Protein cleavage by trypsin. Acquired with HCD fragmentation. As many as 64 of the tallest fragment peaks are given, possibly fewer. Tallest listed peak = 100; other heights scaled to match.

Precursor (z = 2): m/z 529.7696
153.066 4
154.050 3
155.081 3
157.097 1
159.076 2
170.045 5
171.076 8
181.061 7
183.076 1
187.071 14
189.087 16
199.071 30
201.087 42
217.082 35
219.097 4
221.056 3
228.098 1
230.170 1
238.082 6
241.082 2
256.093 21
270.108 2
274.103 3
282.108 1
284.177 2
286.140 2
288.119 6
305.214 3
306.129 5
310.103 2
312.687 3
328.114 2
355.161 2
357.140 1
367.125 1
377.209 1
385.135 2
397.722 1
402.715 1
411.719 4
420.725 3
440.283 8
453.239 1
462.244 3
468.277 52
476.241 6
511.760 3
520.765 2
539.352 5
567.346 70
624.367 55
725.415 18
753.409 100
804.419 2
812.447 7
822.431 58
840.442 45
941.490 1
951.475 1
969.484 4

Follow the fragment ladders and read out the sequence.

With a charge of 2+, the precursor at m/z 529.7696 amounts to 1057.525 Da as a neutral molecule.

We read the b series from the N-terminus, starting from a proton (1.007):
b1 468.277: +467.270 = Y with the terminal +304.21
b2 567.346: +99.069 = V
b3 624.367: +57.021 = G
b4 753.409: +129.042 = E
b5 840.442: +87.033 = S
b6 969.484: +129.042 = E
From the end of the b ladder to the whole peptide (MH+, less water): 71.04 = A

So the match is (tmtpro)-YVGESEA, and its mass works out to 1057.525 Da.

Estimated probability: 99%
Labelled peaks: 219.097 = y2 | 306.129 = y3 | 468.277 = b1 | 567.346 = b2 | 624.367 = b3 | 753.409 = b4 | 840.442 = b5 | 969.484 = b6 | 201.087 = y2-H2O | 288.119 = y3-H2O | 822.431 = b5-H2O | 951.475 = b6-H2O | 440.283 = a1 | 539.352 = a2 | 725.415 = a4 | 812.447 = a5 | 941.490 = a6 | 520.765 = p-H2O^2 | 157.097 = int. VG | 159.076 = int. GE-CO | 187.071 = int. GE | 189.087 = int. ES-CO | 199.071 = int. ES-H2O | 217.082 = int. ES | 256.093 = int. GES-H2O | 274.103 = int. GES | 286.140 = int. VGE | 305.214 = whole tag